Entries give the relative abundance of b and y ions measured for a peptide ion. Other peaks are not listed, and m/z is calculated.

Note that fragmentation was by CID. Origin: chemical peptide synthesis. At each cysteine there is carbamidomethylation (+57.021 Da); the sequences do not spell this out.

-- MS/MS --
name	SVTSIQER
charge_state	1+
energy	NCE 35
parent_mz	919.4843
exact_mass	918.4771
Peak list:
288.155,0.354 <b3>
304.162,0.604 <y2>
375.187,0.250 <b4>
432.220,0.542 <y3>
488.271,0.396 <b5>
545.304,1.000 <y4>
616.330,0.146 <b6>
632.336,1.000 <y5>
733.384,0.646 <y6>
745.373,0.521 <b7>
832.452,0.271 <y7>

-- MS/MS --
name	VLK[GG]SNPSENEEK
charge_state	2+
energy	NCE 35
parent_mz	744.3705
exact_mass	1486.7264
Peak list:
276.155,0.040 <y2>
405.198,0.020 <y3>
416.688,0.020 <y7(2+)>
455.298,0.410 <b3>
519.241,0.110 <y4>
542.330,0.100 <b4>
638.294,1.000 <y10(2+)>
648.284,0.040 <y5>
656.373,0.170 <b5>
671.318,0.030 <b11(2+)>
694.836,0.130 <y11(2+)>
753.425,0.010 <b6>
832.368,0.650 <y7>
840.457,0.020 <b7>
946.411,0.290 <y8>
969.500,0.070 <b8>
1033.443,0.700 <y9>
1083.543,0.020 <b9>
1212.585,0.060 <b10>
1275.581,0.070 <y10>
1341.628,0.050 <b11>

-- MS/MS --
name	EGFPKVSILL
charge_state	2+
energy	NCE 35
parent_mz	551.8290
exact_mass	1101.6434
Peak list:
187.071,0.051 <b2>
245.186,0.394 <y2>
280.147,0.010 <b5(2+)>
329.682,0.010 <b6(2+)>
334.140,0.212 <b3>
358.270,0.020 <y3>
385.263,0.111 <y7(2+)>
429.740,0.091 <b8(2+)>
431.193,0.040 <b4>
445.302,0.081 <y4>
458.797,0.071 <y8(2+)>
486.282,1.000 <b9(2+)>
544.370,0.091 <y5>
559.287,0.010 <b5>
658.356,0.020 <b6>
672.465,0.121 <y6>
745.388,0.030 <b7>
769.518,0.455 <y7>
858.472,0.404 <b8>
916.587,0.020 <y8>
971.556,0.283 <b9>

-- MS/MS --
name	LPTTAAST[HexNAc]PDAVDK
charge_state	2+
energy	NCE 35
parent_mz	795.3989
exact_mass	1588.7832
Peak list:
262.140,0.110 <y2>
312.192,0.080 <b3>
361.208,0.070 <y3>
413.239,0.200 <b4>
432.245,0.510 <y4>
484.277,0.580 <b5>
547.272,0.030 <y5>
553.764,0.030 <y9(2+)>
555.314,0.630 <b6>
589.283,0.140 <y10(2+)>
642.346,0.190 <b7>
644.325,0.890 <y6>
690.330,0.010 <y12(2+)>
738.857,0.290 <y13(2+)>
946.473,0.080 <b8>
1035.484,0.740 <y8>
1106.521,1.000 <y9>
1158.552,0.470 <b10>
1177.558,0.430 <y10>
1229.590,0.010 <b11>
1278.606,0.200 <y11>
1328.658,0.050 <b12>
1379.654,0.120 <y12>
1443.685,0.150 <b13>

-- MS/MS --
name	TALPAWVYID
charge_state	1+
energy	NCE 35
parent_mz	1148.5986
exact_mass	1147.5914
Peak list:
454.266,0.100 <b5>
509.261,0.060 <y4>
640.345,0.140 <b6>
695.340,0.070 <y5>
739.414,0.570 <b7>
863.430,0.520 <y7>
902.477,0.840 <b8>
976.514,0.190 <y8>
1015.561,1.000 <b9>

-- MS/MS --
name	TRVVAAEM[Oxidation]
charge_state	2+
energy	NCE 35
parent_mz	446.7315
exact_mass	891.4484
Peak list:
166.053,0.410 <y1>
258.156,0.160 <b2>
295.096,0.430 <y2>
357.224,0.100 <b3>
366.133,0.410 <y3>
437.170,0.980 <y4>
456.293,0.730 <b4>
527.330,0.550 <b5>
536.238,0.060 <y5>
598.367,0.920 <b6>
635.307,0.090 <y6>
727.410,1.000 <b7>